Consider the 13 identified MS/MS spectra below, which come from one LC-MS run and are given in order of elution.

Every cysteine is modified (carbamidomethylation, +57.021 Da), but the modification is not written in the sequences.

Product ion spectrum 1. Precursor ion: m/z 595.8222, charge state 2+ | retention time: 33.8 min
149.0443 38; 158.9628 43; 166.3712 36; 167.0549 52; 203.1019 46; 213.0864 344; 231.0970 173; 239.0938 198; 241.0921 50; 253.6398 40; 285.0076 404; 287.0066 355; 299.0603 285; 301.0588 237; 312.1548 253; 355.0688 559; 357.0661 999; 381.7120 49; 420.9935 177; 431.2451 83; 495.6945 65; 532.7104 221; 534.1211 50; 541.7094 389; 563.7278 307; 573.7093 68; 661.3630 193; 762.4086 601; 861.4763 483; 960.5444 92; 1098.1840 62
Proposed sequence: ETVVTEQTRK
Confidence: 90%
Fragment annotation:
mz,ion
661.3630,y5
762.4086,y6
381.7120,y6++
861.4763,y7
431.2451,y7++
960.5444,y8
231.0970,b2
213.0864,b2-H2O
312.1548,b3-H2O
203.1019,a2

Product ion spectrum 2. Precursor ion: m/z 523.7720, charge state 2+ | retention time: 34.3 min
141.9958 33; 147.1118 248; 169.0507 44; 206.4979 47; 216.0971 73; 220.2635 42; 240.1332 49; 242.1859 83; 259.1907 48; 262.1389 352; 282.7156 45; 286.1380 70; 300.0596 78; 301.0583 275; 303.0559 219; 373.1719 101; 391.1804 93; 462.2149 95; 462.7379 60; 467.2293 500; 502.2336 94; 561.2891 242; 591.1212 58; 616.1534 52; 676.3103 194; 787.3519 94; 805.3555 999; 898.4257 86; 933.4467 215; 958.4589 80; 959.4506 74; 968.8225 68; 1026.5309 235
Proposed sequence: IKEDVAEDK
Confidence: 99%
Fragment annotation:
mz,ion
147.1118,y1
262.1389,y2
391.1804,y3
462.2149,y4
561.2891,y5
676.3103,y6
805.3555,y7
933.4467,y8
467.2293,y8++
242.1859,b2
373.1719,y3-H2O
787.3519,y7-H2O
286.1380,DVA internal

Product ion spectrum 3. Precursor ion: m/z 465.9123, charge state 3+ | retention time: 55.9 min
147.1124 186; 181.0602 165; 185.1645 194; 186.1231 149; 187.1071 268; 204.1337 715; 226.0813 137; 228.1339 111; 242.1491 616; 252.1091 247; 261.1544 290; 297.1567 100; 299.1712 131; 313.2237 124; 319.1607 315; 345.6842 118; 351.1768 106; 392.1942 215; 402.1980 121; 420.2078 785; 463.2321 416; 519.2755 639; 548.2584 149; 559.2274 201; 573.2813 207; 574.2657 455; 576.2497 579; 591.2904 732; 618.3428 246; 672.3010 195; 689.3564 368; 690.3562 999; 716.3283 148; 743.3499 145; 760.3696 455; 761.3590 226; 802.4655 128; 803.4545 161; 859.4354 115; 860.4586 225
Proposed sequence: ENVNHLAVVTDGK
Confidence: 99%
Fragment annotation:
mz,ion
147.1124,y1
204.1337,y2
319.1607,y3
420.2078,y4
519.2755,y5
618.3428,y6
802.4655,y8
186.1231,y2-H2O
187.1071,y2-NH3
402.1980,y4-H2O
226.0813,b2-H2O
576.2497,b5-H2O
760.3696,b7-H2O
761.3590,b7-NH3
859.4354,b8-H2O
252.1091,NH internal
351.1768,VNH internal
Looks chimeric with: AGLVQAMNK [z=2] - b3 242.1491, y2 261.1544, y3 392.1942, y4 463.2321, y5 591.2904, y6 690.3562, y8 860.4586

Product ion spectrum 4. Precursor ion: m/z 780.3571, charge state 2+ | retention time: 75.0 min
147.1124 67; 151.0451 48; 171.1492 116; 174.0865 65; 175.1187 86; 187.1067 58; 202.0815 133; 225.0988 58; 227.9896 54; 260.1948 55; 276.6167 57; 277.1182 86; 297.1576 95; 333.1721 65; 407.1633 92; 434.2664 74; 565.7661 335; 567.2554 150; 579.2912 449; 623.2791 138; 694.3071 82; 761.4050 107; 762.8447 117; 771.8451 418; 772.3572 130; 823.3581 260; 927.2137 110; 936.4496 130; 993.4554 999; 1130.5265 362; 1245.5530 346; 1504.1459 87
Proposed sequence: NSIDHGIEDQFER
Confidence: 99%
Fragment annotation:
mz,ion
175.1187,y1
579.2912,y4
694.3071,y5
823.3581,y6
936.4496,y7
993.4554,y8
1130.5265,y9
565.7661,y9++
1245.5530,y10
623.2791,y10++
202.0815,b2
567.2554,b5
297.1576,b3-H2O
174.0865,a2
771.8451,precursor-NH3++
277.1182,FE internal

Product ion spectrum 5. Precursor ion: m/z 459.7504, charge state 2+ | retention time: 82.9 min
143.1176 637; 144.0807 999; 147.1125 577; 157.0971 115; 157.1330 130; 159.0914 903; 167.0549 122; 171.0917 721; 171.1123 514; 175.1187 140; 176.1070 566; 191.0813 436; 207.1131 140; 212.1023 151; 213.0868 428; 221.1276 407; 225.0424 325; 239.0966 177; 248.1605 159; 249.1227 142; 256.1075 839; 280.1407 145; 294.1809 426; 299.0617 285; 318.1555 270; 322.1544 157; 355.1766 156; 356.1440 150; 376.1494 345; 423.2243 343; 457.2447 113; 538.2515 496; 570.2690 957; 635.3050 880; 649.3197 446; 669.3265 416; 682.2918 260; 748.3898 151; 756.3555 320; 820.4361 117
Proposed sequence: AVLPDFEK
Confidence: 98%
Fragment annotation:
mz,ion
147.1125,y1
423.2243,y3
538.2515,y4
635.3050,y5
318.1555,y5++
748.3898,y6
171.1123,b2
143.1176,a2

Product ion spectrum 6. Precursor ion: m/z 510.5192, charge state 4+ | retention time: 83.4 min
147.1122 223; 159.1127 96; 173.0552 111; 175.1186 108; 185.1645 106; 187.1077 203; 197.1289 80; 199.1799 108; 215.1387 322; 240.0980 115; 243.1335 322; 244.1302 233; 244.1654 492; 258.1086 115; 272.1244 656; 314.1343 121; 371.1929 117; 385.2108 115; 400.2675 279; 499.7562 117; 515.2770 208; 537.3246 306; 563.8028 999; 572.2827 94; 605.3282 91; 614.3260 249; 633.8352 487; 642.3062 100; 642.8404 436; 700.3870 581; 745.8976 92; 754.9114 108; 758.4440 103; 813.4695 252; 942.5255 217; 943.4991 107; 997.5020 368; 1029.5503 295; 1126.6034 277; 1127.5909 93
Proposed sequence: DGVIEQIGTPSEIYHRPK
Confidence: 99%
Fragment annotation:
mz,ion
147.1122,y1
244.1654,y2
400.2675,y3
537.3246,y4
700.3870,y5
813.4695,y6
942.5255,y7
1029.5503,y8
515.2770,y8++
1126.6034,y9
563.8028,y9++
614.3260,y10++
642.8404,y11++
173.0552,b2
272.1244,b3
385.2108,b4
642.3062,b6
605.3282,y10-H2O++
633.8352,y11-H2O++
244.1302,a3
215.1387,IE-CO internal
240.0980,EQ-H2O internal
243.1335,IE internal
258.1086,EQ internal
314.1343,PSE internal
371.1929,IEQ internal

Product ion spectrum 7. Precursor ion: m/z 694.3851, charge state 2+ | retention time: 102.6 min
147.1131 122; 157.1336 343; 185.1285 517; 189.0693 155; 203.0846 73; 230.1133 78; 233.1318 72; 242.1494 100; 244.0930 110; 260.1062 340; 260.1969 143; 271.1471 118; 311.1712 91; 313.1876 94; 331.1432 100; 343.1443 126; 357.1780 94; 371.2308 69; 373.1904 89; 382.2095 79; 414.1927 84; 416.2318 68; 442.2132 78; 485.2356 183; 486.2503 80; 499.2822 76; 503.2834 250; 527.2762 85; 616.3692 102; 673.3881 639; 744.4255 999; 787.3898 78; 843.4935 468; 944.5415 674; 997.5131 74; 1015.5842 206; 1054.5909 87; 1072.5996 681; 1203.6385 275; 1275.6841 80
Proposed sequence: LAMGATVAGLNEIK
Confidence: 99%
Fragment annotation:
mz,ion
147.1131,y1
260.1969,y2
503.2834,y4
616.3692,y5
673.3881,y6
744.4255,y7
843.4935,y8
944.5415,y9
1015.5842,y10
1072.5996,y11
1203.6385,y12
185.1285,b2
373.1904,b4
371.2308,y3-H2O
499.2822,y10-H2O++
1054.5909,y11-H2O
157.1336,a2
189.0693,MG internal
203.0846,AM internal
230.1133,GAT internal
242.1494,AGL internal
244.0930,NE internal
260.1062,AMG internal
331.1432,AMGA internal
357.1780,LNE internal

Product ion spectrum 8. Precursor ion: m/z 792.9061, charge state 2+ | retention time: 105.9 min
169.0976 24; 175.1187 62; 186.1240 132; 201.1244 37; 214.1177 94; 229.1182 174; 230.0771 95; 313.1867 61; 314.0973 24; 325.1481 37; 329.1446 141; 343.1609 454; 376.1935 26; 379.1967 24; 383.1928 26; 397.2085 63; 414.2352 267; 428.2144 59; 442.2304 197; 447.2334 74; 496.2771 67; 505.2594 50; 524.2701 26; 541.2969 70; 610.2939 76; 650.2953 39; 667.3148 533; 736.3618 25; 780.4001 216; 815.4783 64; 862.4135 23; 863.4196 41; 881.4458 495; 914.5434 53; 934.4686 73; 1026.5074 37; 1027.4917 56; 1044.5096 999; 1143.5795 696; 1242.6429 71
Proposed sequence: LDNVVYTLGYANSR
Confidence: 99%
Fragment annotation:
mz,ion
175.1187,y1
376.1935,y3
447.2334,y4
610.2939,y5
667.3148,y6
780.4001,y7
881.4458,y8
1044.5096,y9
1143.5795,y10
1242.6429,y11
736.3618,y13++
229.1182,b2
343.1609,b3
442.2304,b4
541.2969,b5
650.2953,y6-NH3
1026.5074,y9-H2O
1027.4917,y9-NH3
325.1481,b3-H2O
524.2701,b5-NH3
201.1244,a2
414.2352,a4
186.1240,NV-CO internal
214.1177,NV internal
230.0771,DN internal
313.1867,NVV internal
329.1446,DNV internal
428.2144,DNVV internal

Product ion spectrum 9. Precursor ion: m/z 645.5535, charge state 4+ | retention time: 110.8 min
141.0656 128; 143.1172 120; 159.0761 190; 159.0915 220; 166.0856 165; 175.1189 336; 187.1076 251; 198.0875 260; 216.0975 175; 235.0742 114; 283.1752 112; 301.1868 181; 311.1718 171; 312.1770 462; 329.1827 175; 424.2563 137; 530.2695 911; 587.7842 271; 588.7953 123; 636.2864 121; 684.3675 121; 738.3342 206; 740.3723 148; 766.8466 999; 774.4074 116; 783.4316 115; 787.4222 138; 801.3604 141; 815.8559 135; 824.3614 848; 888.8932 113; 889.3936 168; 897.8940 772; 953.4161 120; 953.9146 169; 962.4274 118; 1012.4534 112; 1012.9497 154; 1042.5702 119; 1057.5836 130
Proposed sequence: GTGLLNTQFDGWDDYRGEIEHR
Confidence: 99%
Fragment annotation:
mz,ion
175.1189,y1
312.1770,y2
740.3723,y6
530.2695,y8++
587.7842,y9++
738.3342,y11++
766.8466,y12++
824.3614,y13++
897.8940,y14++
1012.4534,y16++
159.0761,b2
216.0975,b3
329.1827,b4
636.2864,y10-H2O++
888.8932,y14-H2O++
953.4161,y15-NH3++
141.0656,b2-H2O
198.0875,b3-H2O
311.1718,b4-H2O
424.2563,b5-H2O
301.1868,a4
159.0915,W immonium
889.3936,y14-H2O++ isotope
953.9146,y15-NH3++ isotope
1012.9497,y16++ isotope

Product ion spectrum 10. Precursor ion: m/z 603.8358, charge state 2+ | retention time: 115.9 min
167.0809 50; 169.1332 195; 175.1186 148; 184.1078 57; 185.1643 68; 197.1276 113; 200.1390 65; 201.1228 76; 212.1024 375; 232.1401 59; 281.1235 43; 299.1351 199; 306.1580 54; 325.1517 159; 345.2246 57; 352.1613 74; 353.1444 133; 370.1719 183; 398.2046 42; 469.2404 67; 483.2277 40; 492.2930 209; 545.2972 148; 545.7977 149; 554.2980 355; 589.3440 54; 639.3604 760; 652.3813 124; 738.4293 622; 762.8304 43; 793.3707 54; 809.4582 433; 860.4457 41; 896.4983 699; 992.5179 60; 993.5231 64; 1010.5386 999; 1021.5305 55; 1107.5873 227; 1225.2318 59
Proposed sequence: VPNSAVFFLGR
Confidence: 99%
Fragment annotation:
mz,ion
175.1186,y1
232.1401,y2
345.2246,y3
492.2930,y4
639.3604,y5
738.4293,y6
809.4582,y7
896.4983,y8
1010.5386,y9
1107.5873,y10
554.2980,y10++
197.1276,b2
398.2046,b4
469.2404,b5
993.5231,y9-NH3
545.2972,y10-H2O++
169.1332,a2
184.1078,PN-CO internal
212.1024,PN internal
281.1235,PNS-H2O internal
299.1351,PNS internal
370.1719,PNSA internal
545.7977,y10-H2O++ isotope

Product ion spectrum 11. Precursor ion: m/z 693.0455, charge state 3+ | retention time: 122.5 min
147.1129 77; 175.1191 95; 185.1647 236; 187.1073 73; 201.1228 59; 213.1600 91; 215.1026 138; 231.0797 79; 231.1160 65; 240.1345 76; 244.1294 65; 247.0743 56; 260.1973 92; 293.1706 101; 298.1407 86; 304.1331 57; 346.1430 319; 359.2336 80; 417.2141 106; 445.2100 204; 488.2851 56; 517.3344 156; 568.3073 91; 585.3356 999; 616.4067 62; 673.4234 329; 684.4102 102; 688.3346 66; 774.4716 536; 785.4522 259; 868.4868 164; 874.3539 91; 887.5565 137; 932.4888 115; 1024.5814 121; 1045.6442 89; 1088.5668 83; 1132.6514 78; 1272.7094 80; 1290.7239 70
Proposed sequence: VDMVVSGVGTSGTITGVGTVLK
Confidence: 99%
Fragment annotation:
mz,ion
147.1129,y1
260.1973,y2
517.3344,y5
616.4067,y6
673.4234,y7
774.4716,y8
887.5565,y9
1132.6514,y12
1290.7239,y14
215.1026,b2
346.1430,b3
445.2100,b4
688.3346,b7
1272.7094,y14-H2O
187.1073,a2
417.2141,a4
201.1228,TV internal
231.1160,MV internal
244.1294,VSG internal
247.0743,DM internal
Looks chimeric with: VIDDEGNMLGVM(+15.99)TVPEALR [z=3] - y1 175.1191, b2 213.1600, y4 488.2851, y5 585.3356, y7 785.4522, y8 932.4888

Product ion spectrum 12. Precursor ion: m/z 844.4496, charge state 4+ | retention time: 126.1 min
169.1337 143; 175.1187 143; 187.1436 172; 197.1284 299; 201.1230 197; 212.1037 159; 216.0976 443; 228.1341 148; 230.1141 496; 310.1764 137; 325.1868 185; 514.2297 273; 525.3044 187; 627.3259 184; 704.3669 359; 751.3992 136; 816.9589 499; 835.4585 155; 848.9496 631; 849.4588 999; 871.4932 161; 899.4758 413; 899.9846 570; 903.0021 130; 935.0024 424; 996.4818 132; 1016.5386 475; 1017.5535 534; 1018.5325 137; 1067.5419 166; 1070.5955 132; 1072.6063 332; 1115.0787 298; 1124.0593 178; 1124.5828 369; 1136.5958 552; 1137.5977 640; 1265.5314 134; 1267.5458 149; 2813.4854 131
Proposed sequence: GATITVTNIGSIGGTYATPVINHPEVAILGM(+15.99)YK
Confidence: 90%
Fragment annotation:
mz,ion
310.1764,y2
514.2297,y4
627.3259,y5
1136.5958,y10
848.9496,y15++
899.4758,y16++
935.0024,y17++
1016.5386,y18++
1124.0593,y21++
230.1141,b3
871.4932,b9
1072.6063,y10-CH4SO
816.9589,y15-CH4SO++
903.0021,y17-CH4SO++
1115.0787,y21-H2O++
212.1037,b3-H2O
325.1868,b4-H2O
525.3044,b6-H2O
216.0976,GGT internal
228.1341,IGG internal
849.4588,y15++ isotope
899.9846,y16++ isotope
1137.5977,y10 isotope

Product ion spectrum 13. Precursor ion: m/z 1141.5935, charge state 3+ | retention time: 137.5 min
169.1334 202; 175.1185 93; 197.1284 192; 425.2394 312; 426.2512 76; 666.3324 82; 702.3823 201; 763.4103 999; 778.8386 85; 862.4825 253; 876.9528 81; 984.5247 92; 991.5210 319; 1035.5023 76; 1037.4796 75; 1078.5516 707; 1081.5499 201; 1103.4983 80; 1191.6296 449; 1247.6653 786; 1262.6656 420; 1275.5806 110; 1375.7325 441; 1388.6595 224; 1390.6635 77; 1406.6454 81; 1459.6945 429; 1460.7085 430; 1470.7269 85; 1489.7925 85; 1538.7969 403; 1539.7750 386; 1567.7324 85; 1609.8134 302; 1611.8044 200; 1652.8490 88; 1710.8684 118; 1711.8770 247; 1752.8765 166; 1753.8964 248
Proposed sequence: KLDPESFGSQADIAPTLYNLALSEVPYSALGR
Confidence: 90%
Fragment annotation:
mz,ion
175.1185,y1
763.4103,y7
862.4825,y8
991.5210,y9
1078.5516,y10
1191.6296,y11
1262.6656,y12
1375.7325,y13
1489.7925,y14
1652.8490,y15
1275.5806,b12
1388.6595,b13
1459.6945,b14
1460.7085,b27++
1539.7750,b29++
1752.8765,b17-H2O
876.9528,b17-H2O++
1711.8770,precursor++
169.1334,VP-CO internal
197.1284,VP internal
702.3823,PTLYNL internal

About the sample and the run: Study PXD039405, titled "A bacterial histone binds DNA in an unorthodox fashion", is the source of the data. Experimental condition: organism: Bdellovibrio bacteriovorus; material: cells; extract: whole cell extract; method: Q Exactive, HCD, 120 min gradient. Cleaved with trypsin. Fragmented by HCD.